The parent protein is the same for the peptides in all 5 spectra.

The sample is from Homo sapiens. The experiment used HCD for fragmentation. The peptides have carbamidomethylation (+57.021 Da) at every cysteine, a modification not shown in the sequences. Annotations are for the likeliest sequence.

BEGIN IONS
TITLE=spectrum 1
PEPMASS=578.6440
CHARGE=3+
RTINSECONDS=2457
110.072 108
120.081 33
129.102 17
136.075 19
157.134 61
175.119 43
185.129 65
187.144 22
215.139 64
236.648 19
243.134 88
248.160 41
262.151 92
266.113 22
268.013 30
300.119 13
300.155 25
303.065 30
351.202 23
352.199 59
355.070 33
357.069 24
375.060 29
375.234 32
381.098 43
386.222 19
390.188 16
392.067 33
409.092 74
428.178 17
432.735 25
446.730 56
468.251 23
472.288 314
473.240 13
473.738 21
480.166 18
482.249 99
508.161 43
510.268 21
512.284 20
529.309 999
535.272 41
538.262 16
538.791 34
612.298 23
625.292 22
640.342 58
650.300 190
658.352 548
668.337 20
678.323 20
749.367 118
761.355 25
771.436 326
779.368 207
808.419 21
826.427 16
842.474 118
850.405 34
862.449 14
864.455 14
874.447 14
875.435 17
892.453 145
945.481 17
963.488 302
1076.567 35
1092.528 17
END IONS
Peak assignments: 529.309 y5 | 658.352 y6 | 771.436 y7 | 472.288 y4 | 963.488 b9 | 779.368 b7 | 892.453 b8 | 842.474 y8 | 110.072 imm(H) | 482.249 b9²⁺ | 262.151 y2 | 243.134 internal-LE | 185.129 internal-LA | 215.139 b2 | 157.134 internal-LA-CO | 352.199 b3 | 640.342 y6-H2O | 446.730 b8²⁺ | 175.119 y1 | 1076.567 b10 | 538.791 b10²⁺ | 375.234 y3 | 300.155 internal-LEG | 761.355 b7-H2O | 612.298 internal-PSDQLA | 187.144 a2 | 473.738 b9-NH3²⁺ | 808.419 y15-NH3²⁺ | 512.284 y5-NH3 | 386.222 y7²⁺ | 236.648 y4²⁺ | 945.481 b9-H2O | 428.178 internal-PSDQ | 390.188 b7²⁺ | 874.447 b8-H2O | 864.455 a8 | 300.119 internal-PSD | 473.240 b9-H2O²⁺
Candidate sequences:
1. TLHPSDQLALEGPLSR: near certain

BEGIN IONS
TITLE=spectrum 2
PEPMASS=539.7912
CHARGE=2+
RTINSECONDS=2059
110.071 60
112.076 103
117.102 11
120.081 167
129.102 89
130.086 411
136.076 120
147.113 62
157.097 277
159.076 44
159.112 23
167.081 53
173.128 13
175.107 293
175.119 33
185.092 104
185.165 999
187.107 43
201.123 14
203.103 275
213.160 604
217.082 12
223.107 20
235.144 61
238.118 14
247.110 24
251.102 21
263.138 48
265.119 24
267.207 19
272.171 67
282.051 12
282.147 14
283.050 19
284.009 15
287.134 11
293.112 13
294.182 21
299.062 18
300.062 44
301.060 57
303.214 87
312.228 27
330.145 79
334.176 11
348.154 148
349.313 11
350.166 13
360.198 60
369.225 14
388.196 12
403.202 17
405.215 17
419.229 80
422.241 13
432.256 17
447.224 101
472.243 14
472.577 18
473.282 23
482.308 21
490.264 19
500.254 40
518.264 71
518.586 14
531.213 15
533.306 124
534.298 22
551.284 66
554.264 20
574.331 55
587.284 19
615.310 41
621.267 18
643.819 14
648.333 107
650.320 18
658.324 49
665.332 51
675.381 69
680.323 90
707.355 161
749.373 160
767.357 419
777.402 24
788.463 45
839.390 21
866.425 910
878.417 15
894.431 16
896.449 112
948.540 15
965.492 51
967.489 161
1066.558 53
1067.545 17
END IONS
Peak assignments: 185.165 a2 | 866.425 y7 | 213.160 b2 | 767.357 y6 | 130.086 y1-NH3 | 120.081 imm(F) | 680.323 y5 | 129.102 y1-H2O | 551.284 y4 | 147.113 y1 | 965.492 y8 | 187.107 internal-VS | 312.228 b3 | 159.112 internal-VS-CO | 294.182 y2 | 405.215 y3-NH3 | 422.241 y3 | 217.082 internal-SE
Candidate sequences:
1. LVVSEEQFK: near certain

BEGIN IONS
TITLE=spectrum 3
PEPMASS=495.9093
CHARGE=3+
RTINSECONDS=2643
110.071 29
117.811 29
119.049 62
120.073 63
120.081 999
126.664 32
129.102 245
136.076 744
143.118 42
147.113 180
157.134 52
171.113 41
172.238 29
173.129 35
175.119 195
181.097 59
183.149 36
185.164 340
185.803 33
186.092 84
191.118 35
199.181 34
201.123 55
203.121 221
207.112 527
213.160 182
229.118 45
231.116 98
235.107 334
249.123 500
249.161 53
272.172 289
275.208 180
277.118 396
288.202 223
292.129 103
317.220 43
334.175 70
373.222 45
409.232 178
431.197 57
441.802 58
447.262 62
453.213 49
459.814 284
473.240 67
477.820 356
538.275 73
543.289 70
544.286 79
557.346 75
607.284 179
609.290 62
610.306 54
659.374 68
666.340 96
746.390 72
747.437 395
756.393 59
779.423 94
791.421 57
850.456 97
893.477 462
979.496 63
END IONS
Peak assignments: 120.081 imm(F) | 249.123 a2 | 277.118 b2 | 272.172 y2 | 175.119 y1 | 409.232 y3 | 850.456 y7 | 666.340 y5 | 779.423 y6 | 538.275 y4 | 979.496 y8 | 431.197 internal-MVEA | 110.071 imm(H)
Candidate sequences:
1. FEMVEALQEHPR: near certain

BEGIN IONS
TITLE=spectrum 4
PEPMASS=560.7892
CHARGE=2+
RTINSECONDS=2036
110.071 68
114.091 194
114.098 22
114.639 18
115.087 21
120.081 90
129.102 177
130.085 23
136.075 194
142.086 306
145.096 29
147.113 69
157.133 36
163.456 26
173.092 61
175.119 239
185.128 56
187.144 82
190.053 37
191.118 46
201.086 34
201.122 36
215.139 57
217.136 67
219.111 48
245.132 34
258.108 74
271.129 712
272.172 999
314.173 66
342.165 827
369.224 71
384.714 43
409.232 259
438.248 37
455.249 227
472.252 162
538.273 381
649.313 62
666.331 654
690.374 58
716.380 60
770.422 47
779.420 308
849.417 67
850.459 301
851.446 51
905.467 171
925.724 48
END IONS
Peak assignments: 272.172 y2 | 342.165 b3 | 271.129 b2 | 666.331 y5 | 538.273 y4 | 779.420 y6 | 142.086 b1 | 850.459 y7 | 409.232 y3 | 175.119 y1 | 455.249 b4 | 114.091 a1 | 258.108 internal-QE | 110.071 imm(H) | 849.417 b7 | 314.173 a3 | 649.313 y5-NH3 | 173.092 internal-EA-CO | 185.128 internal-AL | 157.133 internal-AL-CO | 201.086 internal-EA
Candidate sequences:
1. [Acetyl]-VEALQEHPR: near certain

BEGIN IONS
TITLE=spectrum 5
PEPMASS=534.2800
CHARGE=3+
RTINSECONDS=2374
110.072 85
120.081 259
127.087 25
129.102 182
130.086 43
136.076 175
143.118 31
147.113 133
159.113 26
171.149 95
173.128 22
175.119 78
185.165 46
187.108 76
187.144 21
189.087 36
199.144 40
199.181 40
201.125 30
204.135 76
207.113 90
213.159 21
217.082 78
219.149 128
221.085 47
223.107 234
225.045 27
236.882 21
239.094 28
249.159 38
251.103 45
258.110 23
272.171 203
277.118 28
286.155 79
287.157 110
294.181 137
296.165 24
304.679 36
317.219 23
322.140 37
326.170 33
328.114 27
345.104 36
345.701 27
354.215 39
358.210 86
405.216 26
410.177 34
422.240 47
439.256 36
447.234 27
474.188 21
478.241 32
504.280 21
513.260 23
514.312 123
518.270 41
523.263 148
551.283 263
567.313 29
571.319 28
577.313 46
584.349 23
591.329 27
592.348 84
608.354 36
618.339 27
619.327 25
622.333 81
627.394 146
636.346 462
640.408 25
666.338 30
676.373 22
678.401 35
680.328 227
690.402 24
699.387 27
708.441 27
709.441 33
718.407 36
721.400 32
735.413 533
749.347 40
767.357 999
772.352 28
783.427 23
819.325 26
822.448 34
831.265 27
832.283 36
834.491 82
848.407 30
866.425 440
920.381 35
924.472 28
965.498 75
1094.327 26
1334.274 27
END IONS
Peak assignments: 767.357 y6 | 735.413 b7 | 636.346 b6 | 866.425 y7 | 551.283 y4 | 120.081 imm(F) | 680.328 y5 | 129.102 y1-H2O | 523.263 b5 | 294.181 y2 | 147.113 y1 | 171.149 internal-VV-CO | 110.072 imm(H) | 834.491 b8 | 217.082 internal-SE | 187.108 internal-VS | 965.498 y8 | 422.240 y3 | 185.165 internal-LV-CO | 130.086 y1-NH3 | 749.347 y6-H2O | 199.144 internal-VV | 608.354 a6 | 189.087 internal-SE-CO | 410.177 b4 | 848.407 y7-H2O | 618.339 b6-H2O | 159.113 internal-VS-CO | 405.216 y3-NH3 | 258.110 internal-EQ | 213.159 internal-LV
Candidate sequences:
1. GSHQLLVVSEEQFK: near certain

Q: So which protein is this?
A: LLGL scribble cell polarity complex component 2 (LLGL2, Q6P1M3).

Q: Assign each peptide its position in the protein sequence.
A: FEMVEALQEHPR (188-199), VEALQEHPR (191-199), TLHPSDQLALEGPLSR (627-642), GSHQLLVVSEEQFK (807-820), LVVSEEQFK (812-820).

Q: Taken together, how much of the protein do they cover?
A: That is 42 of 1020 residues, so 4%.